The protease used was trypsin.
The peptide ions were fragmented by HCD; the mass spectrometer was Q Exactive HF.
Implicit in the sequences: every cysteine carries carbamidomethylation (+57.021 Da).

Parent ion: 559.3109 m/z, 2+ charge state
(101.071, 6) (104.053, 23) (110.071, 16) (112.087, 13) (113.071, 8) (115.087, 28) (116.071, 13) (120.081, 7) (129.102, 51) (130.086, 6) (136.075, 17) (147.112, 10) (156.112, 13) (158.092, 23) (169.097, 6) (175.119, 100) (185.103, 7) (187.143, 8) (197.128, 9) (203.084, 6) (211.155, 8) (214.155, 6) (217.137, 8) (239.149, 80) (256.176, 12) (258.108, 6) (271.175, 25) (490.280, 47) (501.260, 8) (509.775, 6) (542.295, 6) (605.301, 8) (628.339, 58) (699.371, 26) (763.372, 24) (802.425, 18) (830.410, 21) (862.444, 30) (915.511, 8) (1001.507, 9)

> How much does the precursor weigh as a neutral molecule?
Applying (m/z − 1.00728) × 2 yields 1116.607 Da.

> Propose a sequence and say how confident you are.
{"VRVSADAMLR": 0.99}

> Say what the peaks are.
175.119	y1
239.149	b2-NH3
628.339	b6
490.280	y4
862.444	y8
699.371	b7
271.175	y2-NH3
763.372	y7
104.053	immonium M
158.092	y1-NH3
830.410	b8
802.425	a8
112.087	immonium R-NH3
256.176	b2
1001.507	y9-NH3
501.260	y9-NH3++
605.301	y5
509.775	y9++
258.108	ADA internal
203.084	AM internal

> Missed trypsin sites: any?
It contains 1, located after R2.

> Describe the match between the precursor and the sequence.
The calculated m/z equals 559.3110; accordingly, the error equals -0.1 ppm.

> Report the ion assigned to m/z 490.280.
The ion y4 accounts for m/z 490.280: the last 4 residues (AMLR), charge 1+.